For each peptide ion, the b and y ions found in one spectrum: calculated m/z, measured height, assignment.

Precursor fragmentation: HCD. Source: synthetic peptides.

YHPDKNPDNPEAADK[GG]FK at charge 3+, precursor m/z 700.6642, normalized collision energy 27
[
147.113 <4> <y(1)>
301.130 <99> <b(2)>
484.217 <3> <b(8)^2>
510.261 <35> <y(8)^2>
536.319 <7> <y(3)>
541.239 <7> <b(9)^2>
651.346 <8> <y(4)>
654.286 <7> <b(11)^2>
673.323 <4> <y(11)^2>
722.383 <20> <y(5)>
755.347 <6> <b(6)>
793.420 <43> <y(6)>
794.392 <20> <y(13)^2>
900.432 <100> <y(15)^2>
922.463 <12> <y(7)>
967.427 <7> <b(8)>
1019.516 <42> <y(8)>
1081.470 <17> <b(9)>
1133.559 <6> <y(9)>
1345.638 <14> <y(11)>
]

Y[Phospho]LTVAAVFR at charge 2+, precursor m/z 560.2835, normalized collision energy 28
[
175.119 <5> <y(1)>
322.187 <15> <y(2)>
357.121 <20> <b(2)>
421.256 <13> <y(3)>
458.169 <27> <b(3)>
492.293 <30> <y(4)>
557.237 <2> <b(4)>
563.330 <100> <y(5)>
628.274 <2> <b(5)>
662.398 <49> <y(6)>
699.311 <2> <b(6)>
763.446 <95> <y(7)>
876.530 <3> <y(8)>
]

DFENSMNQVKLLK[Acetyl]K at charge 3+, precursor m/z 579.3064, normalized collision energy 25
[
147.113 <2> <y(1)>
263.103 <21> <b(2)>
317.218 <3> <y(2)>
336.244 <2> <y(5)^2>
392.145 <6> <b(3)>
430.302 <1> <y(3)>
449.808 <1> <y(7)^2>
506.188 <2> <b(4)>
506.829 <8> <y(8)^2>
543.386 <2> <y(4)>
572.350 <13> <y(9)^2>
593.220 <1> <b(5)>
615.866 <25> <y(10)^2>
671.481 <2> <y(5)>
672.887 <64> <y(11)^2>
737.408 <100> <y(12)^2>
770.550 <1> <y(6)>
1012.651 <1> <y(8)>
]